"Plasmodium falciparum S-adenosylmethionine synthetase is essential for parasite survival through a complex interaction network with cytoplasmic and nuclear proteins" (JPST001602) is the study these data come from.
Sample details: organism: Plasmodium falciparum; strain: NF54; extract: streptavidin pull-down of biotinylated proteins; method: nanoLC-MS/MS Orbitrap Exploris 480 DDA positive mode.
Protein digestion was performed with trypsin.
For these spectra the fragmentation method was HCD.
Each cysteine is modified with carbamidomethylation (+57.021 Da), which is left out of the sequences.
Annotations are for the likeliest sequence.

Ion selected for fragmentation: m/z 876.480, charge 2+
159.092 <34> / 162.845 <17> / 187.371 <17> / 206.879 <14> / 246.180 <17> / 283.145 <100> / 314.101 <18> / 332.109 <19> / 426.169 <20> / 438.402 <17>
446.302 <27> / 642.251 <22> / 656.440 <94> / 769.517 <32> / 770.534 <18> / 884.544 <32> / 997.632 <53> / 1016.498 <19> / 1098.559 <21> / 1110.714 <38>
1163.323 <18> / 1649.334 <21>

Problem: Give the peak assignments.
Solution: y(2) +VK 246.180, y(4) +SI 446.302, y(6) +PI 656.440, y(7) +I 769.517, y(8) +D 884.544, y(9) +L 997.632, y(10) +I 1110.714, b(3) +FYD 426.169, b(5) +SE 642.251, a(2) 283.145, internal-DSE-18 314.101, internal-DSE 332.109

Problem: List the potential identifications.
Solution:
1. FYDSEILDIPISIVK 0.99

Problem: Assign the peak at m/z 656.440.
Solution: m/z 656.440 is identified as y(6), representing the last 6 residues (PISIVK), charge 1+.

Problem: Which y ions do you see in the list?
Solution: y2, y4, y6, y7, y8, y9 and y10.

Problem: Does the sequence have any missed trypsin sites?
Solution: No site was missed.

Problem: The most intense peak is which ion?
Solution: m/z 283.145: a(2), the first 2 residues (FY), charge 1+, minus CO.